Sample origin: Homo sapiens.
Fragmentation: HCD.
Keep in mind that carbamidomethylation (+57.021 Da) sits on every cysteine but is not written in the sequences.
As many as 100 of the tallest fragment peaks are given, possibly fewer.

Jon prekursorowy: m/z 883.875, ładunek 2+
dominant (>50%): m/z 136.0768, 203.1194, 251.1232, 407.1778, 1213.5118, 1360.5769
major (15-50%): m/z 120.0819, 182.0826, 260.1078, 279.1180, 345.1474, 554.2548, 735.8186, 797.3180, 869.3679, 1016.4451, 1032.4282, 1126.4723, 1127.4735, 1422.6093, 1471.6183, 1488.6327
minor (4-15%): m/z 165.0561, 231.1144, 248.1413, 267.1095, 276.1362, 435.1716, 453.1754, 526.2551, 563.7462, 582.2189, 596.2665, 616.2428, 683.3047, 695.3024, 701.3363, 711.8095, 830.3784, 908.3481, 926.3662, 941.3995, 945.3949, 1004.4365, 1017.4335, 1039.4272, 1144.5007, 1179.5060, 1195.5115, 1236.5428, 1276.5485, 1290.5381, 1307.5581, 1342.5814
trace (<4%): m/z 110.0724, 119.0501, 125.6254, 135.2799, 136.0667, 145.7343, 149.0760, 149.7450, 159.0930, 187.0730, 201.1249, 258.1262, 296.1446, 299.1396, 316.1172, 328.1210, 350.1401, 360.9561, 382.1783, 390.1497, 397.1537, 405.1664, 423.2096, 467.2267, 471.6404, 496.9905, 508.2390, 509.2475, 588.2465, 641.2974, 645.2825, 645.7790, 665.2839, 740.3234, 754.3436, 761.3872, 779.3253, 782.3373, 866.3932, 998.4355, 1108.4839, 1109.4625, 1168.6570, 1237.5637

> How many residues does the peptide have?
Number of residues: 14.

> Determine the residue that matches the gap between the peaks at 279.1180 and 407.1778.
A difference of 128.0598 is observed; it matches glutamine (Q), residue mass 128.0586.

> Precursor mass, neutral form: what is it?
It comes to 1765.735 Da, via (m/z − 1.00728) × 2.

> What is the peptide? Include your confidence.
FMQFSSLEHEGEYY - almost certain

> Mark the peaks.
a2 (251.12), imm(Y) (136.08), b3 (407.18), y10 (1213.51), y11 (1360.58), y2 (345.15), y9 isotope (1127.47), b2 (279.12), b12 (1422.61), y9 (1126.47), y6 (797.32), imm(F) (120.08), y12-H2O++ (735.82), y1 (182.08), y12-NH3 (1471.62), b9++ (554.25), internal MQ (260.11), y12 (1488.63), y7 (926.37), internal QF-CO (248.14), internal QF (276.14), y9++ (563.75), y7-H2O (908.35), internal EHEG (453.18), y10-H2O (1195.51), y11-H2O (1342.58), internal EH (267.11), b10 (1236.54), b11-NH3 (1276.55), b12++ (711.81), imm(H) (110.07), internal SLEH (467.23), internal EG (187.07), b3-NH3 (390.15), internal EGE (316.12), internal GEY (350.14), internal SL (201.12)

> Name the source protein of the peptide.
Calcium uptake protein 2, mitochondrial (MICU2, Q8IYU8), residues 90 to 103.

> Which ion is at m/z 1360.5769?
The m/z 1360.5769 peak is y11, meaning the last 11 residues (FSSLEHEGEYY), charge 1+.